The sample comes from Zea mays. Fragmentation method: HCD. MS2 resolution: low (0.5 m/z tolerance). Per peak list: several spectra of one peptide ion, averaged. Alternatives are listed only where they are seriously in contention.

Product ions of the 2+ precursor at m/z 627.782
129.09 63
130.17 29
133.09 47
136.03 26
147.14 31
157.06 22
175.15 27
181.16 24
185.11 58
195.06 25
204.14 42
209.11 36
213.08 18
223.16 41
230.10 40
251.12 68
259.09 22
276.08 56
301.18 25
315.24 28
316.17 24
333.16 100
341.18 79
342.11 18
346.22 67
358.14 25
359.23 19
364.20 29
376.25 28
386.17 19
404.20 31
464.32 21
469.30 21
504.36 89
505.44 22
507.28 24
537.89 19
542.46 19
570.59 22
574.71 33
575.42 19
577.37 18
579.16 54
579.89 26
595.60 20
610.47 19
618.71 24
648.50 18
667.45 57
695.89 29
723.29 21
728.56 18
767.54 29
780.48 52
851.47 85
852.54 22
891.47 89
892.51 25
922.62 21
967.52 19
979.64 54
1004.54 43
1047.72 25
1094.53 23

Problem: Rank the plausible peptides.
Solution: {"C[Carbamidomethyl]DGAALYYHGK": 0.99}

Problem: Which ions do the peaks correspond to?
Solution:
mz,ion
129.09,y1-H2O
133.09,a1
136.03,imm Y
147.14,y1
204.14,y2
276.08,b2
315.24,b3-H2O
333.16,b3
341.18,y3
376.25,a4
386.17,b4-H2O
404.20,b4
504.36,y4
505.44,y4 iso1
618.71,p-H2O++
667.45,y5
780.48,y6
851.47,y7
852.54,y7 iso1
922.62,y8
979.64,y9
1094.53,y10

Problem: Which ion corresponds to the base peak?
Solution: The peak at m/z 333.16 is the ion b3, which here means the first 3 residues (CDG), charge 1+.

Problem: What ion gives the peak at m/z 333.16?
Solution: m/z 333.16 corresponds to b3, i.e. the first 3 residues (CDG), charge 1+.

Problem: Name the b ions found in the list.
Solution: b2, b3 and b4.